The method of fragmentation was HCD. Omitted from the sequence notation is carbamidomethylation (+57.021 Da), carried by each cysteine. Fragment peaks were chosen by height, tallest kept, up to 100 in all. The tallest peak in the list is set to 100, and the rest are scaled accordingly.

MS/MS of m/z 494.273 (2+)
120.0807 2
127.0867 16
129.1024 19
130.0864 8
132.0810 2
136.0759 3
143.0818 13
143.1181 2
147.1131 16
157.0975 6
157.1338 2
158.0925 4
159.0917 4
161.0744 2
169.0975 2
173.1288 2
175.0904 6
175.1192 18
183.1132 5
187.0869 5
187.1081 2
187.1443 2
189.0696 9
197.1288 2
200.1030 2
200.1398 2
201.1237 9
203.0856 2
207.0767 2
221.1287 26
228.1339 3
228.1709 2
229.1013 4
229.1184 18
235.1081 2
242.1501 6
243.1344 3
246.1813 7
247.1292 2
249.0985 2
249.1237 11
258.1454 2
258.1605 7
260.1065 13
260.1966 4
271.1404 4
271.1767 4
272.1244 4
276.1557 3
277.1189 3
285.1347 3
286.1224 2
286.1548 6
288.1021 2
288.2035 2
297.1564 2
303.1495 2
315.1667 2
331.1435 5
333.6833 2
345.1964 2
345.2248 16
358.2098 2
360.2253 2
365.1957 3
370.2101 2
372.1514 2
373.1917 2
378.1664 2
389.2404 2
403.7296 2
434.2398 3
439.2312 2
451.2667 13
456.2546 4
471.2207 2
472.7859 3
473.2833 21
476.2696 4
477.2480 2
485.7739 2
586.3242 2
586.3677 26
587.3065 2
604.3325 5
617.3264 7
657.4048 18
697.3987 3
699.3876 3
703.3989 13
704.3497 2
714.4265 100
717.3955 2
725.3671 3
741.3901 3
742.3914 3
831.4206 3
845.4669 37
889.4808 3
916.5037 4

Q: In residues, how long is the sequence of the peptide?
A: Number of residues: 10.

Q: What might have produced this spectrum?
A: AAMGALQGLR
Confidence: 99%

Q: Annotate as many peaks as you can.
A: 143.08 (b2), 158.09 (y1-NH3), 161.07 (internal MG-CO), 175.09 (internal AM-CO), 175.12 (y1), 189.07 (internal MG), 203.09 (internal AM), 242.15 (internal LQ), 260.11 (internal AMG), 271.18 (y2-NH3), 288.20 (y2), 303.15 (a4), 331.14 (b4), 345.22 (y3), 370.21 (internal GALQ), 373.19 (internal MGAL), 456.25 (y4-NH3), 473.28 (y4), 586.37 (y5), 657.40 (y6), 697.40 (y7-NH3), 714.43 (y7), 845.47 (y8), 916.50 (y9)

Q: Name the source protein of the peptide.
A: Unconventional myosin-Ig (MYO1G, B0I1T2), residues 817 to 826.